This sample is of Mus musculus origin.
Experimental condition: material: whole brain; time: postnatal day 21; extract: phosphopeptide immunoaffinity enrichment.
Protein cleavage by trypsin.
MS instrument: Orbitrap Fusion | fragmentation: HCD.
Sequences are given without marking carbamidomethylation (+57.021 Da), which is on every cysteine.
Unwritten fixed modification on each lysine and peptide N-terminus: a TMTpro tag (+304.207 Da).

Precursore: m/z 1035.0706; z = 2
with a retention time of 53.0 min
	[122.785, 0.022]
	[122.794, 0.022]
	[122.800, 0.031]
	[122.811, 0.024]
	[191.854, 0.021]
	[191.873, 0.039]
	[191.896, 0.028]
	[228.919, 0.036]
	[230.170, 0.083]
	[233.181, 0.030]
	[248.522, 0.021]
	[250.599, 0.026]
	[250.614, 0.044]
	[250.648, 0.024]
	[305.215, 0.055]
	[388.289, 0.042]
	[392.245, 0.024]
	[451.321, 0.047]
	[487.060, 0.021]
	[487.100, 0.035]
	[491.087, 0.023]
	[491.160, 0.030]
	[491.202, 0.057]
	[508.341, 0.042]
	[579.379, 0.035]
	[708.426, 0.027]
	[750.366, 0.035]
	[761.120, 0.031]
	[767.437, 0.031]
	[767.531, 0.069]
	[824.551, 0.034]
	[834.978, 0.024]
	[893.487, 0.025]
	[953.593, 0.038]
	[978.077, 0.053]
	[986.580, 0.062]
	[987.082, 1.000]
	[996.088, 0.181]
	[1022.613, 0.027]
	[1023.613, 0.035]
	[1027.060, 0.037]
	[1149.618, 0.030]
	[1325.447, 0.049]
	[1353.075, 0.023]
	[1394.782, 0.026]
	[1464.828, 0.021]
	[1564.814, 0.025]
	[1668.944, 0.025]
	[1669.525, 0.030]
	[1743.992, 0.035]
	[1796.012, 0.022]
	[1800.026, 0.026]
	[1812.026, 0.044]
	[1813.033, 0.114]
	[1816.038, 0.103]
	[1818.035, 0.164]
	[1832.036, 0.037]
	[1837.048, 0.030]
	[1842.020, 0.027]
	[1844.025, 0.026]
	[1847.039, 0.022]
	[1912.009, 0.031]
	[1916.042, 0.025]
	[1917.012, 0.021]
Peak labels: 305.215 tag ion | 392.245 b1 | 451.321 y1 | 508.341 y2 | 579.379 y3 | 708.426 y4 | 824.551 b2 | 953.593 b3 | 1022.613 b4-H3PO4
Proposed sequence: SKES(ph)LQEAGK
How sure: 0.90
Precursor mass error: -5.8 ppm
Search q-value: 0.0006
Protein match: Monocarboxylate transporter 1 (Slc16a1, P53986)
Residues: 210-219
Precursor neutral mass: 2068.127 Da
Residues whose order the peaks leave open: S4-Q6